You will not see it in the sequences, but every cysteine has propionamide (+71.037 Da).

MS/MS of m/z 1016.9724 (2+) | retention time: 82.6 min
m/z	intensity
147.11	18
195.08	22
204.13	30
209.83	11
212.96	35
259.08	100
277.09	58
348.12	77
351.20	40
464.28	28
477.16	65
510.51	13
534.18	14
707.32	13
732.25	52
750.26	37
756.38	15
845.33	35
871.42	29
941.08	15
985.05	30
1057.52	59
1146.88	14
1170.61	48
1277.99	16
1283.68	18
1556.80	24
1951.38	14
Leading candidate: (+42.01)-SM(+15.99)AEGDTLISVDYEIFGK
Posterior probability: 99%
Other contenders: nothing close
Chemical formula: C89H137N19O33S | Calculated monoisotopic mass: 2031.9347 Da | Error: -2.2 ppm | Share of listed intensity explained: 80% | Species: Bos taurus | Precursor neutral mass: 2031.930 Da | Order taken from the database: S1-M2, D6-T7, S10-V11, Y13-E14
Interpreted peaks: y1 (147.11); y2 (204.13); b2-H2O (259.08); b2 (277.09); b3 (348.12); y3 (351.20); y4 (464.28); b4 (477.16); b5 (534.18); b7-H2O (732.25); b7 (750.26); y6 (756.38); b8-H2O (845.33); y7 (871.42); y9 (1057.52); y10 (1170.61); y11 (1283.68); y14 (1556.80)

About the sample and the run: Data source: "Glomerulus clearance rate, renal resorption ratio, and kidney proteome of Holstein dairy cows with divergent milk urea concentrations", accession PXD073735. Sample organism: Bos taurus. Recorded for this sample: strain: German Holstein; material: kidney cortex and medulla; medium: total mixed ration, 15% crude protein. Protease: trypsin. Which instrument? Q Exactive HF.